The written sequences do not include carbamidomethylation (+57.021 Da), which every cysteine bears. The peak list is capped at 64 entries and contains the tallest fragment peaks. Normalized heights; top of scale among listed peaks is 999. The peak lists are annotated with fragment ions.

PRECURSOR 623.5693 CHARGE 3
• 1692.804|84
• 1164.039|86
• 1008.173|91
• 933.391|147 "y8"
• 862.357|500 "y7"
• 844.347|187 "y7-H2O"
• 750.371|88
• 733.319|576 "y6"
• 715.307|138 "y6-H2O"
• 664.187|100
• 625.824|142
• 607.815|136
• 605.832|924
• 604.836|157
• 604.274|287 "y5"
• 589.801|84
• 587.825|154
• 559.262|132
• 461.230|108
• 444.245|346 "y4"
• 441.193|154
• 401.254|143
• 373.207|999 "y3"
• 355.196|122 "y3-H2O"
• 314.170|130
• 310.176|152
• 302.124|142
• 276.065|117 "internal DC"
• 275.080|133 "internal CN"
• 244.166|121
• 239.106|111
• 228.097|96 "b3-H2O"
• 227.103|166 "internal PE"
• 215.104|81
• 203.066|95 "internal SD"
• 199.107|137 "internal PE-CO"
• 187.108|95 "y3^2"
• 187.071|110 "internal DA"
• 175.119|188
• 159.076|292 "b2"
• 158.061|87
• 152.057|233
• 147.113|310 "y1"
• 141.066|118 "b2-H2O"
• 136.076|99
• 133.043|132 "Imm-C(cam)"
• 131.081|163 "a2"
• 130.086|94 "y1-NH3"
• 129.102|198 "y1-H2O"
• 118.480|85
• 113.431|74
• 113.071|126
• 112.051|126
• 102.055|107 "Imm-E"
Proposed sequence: ASSDDADCNAEECAPEK (very high, 99%)
Elemental formula: C70H109N21O35S2
Theoretical neutral mass: 1867.6836 Da
Precursor mass error: +1.3 ppm
Bond coverage: 8 of 16
Order taken from the database: A1-S2, S3-N9, P15-E16

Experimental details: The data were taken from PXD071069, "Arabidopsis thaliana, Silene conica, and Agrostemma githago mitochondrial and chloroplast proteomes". Recorded for this sample: organism: Arabidopsis thaliana; strain: Col-0; material: purified chloroplasts from rosette leaves; time: about 9 weeks after sowing; medium: potting mix, short day (10 h light); extract: PreOmics iST lysis, S-trap tryptic digest. Cleaved with trypsin. Data were collected with HCD fragmentation on Q Exactive HF.